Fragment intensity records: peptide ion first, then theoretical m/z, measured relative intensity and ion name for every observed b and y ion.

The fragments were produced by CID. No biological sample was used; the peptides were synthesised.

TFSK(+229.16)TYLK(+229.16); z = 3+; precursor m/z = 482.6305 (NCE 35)
249.123 5 b2
326.715 1 y3++
336.155 1 b3
347.210 5 b4++
376.276 25 y1
377.239 6 y4++
397.734 7 b5++
489.360 100 y2
535.808 6 b7++
555.868 4 y5++
599.384 31 y6++
652.423 12 y3
693.413 4 b4
753.471 5 y4

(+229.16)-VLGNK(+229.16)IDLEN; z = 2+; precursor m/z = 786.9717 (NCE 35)
329.239 6 b1
442.323 4 b2
485.826 7 b5++
499.344 2 b3
542.368 11 b6++
566.314 1 y8++
599.882 100 b7++
613.387 2 b4
656.424 11 b8++
720.945 43 b9++
960.556 1 y6
970.645 1 b5
1074.599 1 y7
1131.621 5 y8
1244.705 7 y9

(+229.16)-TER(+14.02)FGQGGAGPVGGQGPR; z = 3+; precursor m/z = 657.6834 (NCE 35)
175.119 1 y1
229.130 1 y4++
272.172 11 y2
315.692 9 b3++
329.193 8 y3
331.218 6 b1
384.212 20 y8++
389.226 3 b4++
412.722 9 y9++
417.737 9 b5++
448.241 3 y10++
457.252 12 y4
460.260 48 b2
481.766 24 b6++
505.262 7 y12++
510.277 14 b7++
514.273 26 y5
538.788 30 b8++
569.292 6 y13++
571.295 100 y6
574.307 63 b9++
597.802 3 y14++
602.817 74 b10++
630.377 30 b3
651.344 27 b11++
670.363 22 y7
671.337 13 y15++
700.878 78 b12++
729.389 28 b13++
756.395 88 y16++
757.899 41 b14++
767.416 72 y8
777.446 7 b4
821.929 71 b15++
824.437 97 y9
834.467 35 b5
850.439 40 b16++
895.474 100 y10
898.966 58 b17++
952.496 23 y11
962.526 10 b6
1009.517 32 y12
1019.547 3 b7
1076.569 2 b8
1137.576 4 y13
1147.606 7 b9
1194.597 5 y14
1204.627 13 b10
1341.666 4 y15
1400.748 1 b12
1642.850 1 b15

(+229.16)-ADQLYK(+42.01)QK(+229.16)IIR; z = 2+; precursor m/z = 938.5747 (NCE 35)
288.203 1 y2
301.207 5 b1
401.287 3 y3
416.234 45 b2
528.858 1 y6++
544.293 19 b3
610.390 4 y7++
657.377 16 b4
666.932 3 y8++
730.961 100 y9++
738.435 21 b8++
758.545 9 y4
788.475 13 y10++
794.977 33 b9++
820.440 15 b5
851.519 29 b10++
886.604 15 y5
990.546 11 b6
1056.709 21 y6
1118.604 9 b7
1219.772 29 y7
1332.856 12 y8
1460.915 43 y9
1475.862 5 b8
1575.942 10 y10
1588.946 7 b9
1702.030 16 b10